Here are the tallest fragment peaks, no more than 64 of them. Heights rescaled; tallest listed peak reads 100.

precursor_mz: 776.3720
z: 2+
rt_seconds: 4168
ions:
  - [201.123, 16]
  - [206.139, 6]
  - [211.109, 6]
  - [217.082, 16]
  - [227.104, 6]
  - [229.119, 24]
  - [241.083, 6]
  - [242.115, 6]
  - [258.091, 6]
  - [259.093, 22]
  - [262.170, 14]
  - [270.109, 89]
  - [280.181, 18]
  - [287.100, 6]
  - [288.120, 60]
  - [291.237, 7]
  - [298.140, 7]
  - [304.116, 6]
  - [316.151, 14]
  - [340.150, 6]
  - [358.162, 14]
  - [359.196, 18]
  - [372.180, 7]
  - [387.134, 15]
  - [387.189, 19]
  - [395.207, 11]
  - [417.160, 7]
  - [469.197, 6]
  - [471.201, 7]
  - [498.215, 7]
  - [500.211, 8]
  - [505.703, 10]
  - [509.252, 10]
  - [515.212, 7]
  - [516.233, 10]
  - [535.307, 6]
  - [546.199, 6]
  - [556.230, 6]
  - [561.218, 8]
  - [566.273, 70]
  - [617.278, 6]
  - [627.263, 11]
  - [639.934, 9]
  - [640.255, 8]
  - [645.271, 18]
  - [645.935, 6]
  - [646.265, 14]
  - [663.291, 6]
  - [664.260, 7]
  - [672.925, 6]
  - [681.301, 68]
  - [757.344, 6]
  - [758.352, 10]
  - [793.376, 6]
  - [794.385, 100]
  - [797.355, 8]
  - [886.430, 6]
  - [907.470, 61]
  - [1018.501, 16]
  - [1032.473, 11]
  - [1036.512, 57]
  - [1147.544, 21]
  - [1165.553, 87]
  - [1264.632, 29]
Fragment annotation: 201.123 -> int. EV-CO, 211.109 -> int. EV-H2O, 217.082 -> int. SE, 229.119 -> int. EV, 241.083 -> int. EE-H2O, 259.093 -> int. EE, 262.170 -> y2-H2O, 270.109 -> b3-H2O, 280.181 -> y2, 287.100 -> int. DGN, 288.120 -> b3, 298.140 -> int. SEV-H2O, 316.151 -> int. SEV, 340.150 -> int. EVE-H2O, 358.162 -> int. EVE, 359.196 -> a4, 372.180 -> int. EEI, 387.189 -> b4, 395.207 -> y3, 509.252 -> y4, 516.233 -> b5, 566.273 -> y5, 617.278 -> a6, 627.263 -> b6-H2O, 645.271 -> b6, 663.291 -> y6-H2O, 681.301 -> y6, 758.352 -> b7, 794.385 -> y7, 907.470 -> y8, 1018.501 -> y9-H2O, 1036.512 -> y9, 1147.544 -> y10-H2O, 1165.553 -> y10, 1264.632 -> y11
First choice: ASEVEEILDGNDEK(+4)
Certainty: 99%
Runners-up: none in contention
PTMs: a SILAC label on K14
Chemical formula: C63H98[2H]4N16O29
Precursor error: +2.9 ppm
From protein: SWI/SNF-related matrix-associated actin-dependent regulator of chromatin subfamily B member 1 (SMARCB1, Q12824)
Position in protein: 93-106
Organism: Homo sapiens
Order not shown by the fragments: A1-E3, E13-K14

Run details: Sampled organism(s): Homo sapiens. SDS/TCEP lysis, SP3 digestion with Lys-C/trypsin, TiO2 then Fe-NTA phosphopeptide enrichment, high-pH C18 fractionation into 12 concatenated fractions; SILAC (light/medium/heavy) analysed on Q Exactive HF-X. Sample details: strain: Jurkat (CD22BBz CAR clone) co-incubated with NALM6; material: cells; time: 15 min co-incubation; extract: phosphopeptides (TiO2 and Fe-NTA enrichment); fraction: high pH fraction 6. The protease here was trypsin. Measured on Q Exactive HF-X (HCD).